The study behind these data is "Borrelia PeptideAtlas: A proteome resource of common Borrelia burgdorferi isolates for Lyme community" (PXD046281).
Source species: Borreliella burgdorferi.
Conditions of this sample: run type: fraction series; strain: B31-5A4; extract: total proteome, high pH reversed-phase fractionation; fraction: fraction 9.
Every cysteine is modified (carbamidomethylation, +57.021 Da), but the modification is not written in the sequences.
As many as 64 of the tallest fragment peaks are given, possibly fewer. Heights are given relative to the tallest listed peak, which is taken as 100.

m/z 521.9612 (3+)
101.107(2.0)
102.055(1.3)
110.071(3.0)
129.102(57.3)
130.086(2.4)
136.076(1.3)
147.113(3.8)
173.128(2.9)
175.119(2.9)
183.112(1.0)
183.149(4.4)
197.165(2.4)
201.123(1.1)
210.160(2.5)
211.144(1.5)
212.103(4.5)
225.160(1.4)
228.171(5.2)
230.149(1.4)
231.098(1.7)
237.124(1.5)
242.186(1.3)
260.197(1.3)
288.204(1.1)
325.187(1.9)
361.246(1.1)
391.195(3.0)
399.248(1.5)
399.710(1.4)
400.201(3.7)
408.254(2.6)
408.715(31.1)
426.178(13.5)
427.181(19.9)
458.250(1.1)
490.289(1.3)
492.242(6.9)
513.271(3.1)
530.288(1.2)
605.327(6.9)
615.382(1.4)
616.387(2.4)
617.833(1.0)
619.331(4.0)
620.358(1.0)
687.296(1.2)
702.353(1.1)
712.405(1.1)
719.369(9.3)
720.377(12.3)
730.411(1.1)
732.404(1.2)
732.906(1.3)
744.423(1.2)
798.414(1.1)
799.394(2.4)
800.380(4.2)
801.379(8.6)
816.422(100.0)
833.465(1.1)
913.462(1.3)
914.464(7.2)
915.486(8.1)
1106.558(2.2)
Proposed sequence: no reliable match
Observed mass: 1562.862 Da